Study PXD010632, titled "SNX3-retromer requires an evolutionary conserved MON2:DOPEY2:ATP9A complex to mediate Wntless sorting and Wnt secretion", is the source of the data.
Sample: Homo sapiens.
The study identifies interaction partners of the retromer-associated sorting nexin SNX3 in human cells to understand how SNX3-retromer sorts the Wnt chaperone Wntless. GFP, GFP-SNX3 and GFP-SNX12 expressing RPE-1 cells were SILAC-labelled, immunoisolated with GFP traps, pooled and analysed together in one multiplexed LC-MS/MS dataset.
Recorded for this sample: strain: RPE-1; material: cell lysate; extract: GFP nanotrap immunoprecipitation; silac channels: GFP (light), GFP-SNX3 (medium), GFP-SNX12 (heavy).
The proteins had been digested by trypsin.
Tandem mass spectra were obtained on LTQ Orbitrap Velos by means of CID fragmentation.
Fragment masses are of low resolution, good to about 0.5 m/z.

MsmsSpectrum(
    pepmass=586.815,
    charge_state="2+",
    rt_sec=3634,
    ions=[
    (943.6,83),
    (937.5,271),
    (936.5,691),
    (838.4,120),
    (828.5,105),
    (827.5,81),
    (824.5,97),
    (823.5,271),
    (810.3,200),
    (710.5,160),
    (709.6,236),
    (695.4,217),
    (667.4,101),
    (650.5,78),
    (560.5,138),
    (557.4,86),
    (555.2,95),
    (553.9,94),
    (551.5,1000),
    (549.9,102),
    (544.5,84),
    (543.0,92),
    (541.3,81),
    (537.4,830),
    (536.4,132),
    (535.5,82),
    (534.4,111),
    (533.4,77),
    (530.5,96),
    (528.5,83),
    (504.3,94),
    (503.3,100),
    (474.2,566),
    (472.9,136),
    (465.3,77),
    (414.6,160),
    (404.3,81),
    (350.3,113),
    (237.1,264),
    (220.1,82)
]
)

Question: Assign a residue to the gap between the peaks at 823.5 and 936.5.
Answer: For a gap of 113.0, the match is leucine or isoleucine (L/I), with residue mass 113.1.

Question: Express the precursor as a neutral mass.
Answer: Result 1171.615 Da; calc: (m/z − 1.00728) × 2.

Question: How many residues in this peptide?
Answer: It has 9 residues.

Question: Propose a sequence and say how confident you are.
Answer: VHLQYEFTK(+8)
Confidence: 0.99
Alternative assignments: none

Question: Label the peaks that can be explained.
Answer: 695.4: y5 | 823.5: y6 +Q | 936.5: y7 +L | 537.4: y8++ +H | 237.1: b2 +VH | 350.3: b3 +L | 824.5: y6 M+1 | 937.5: y7 M+1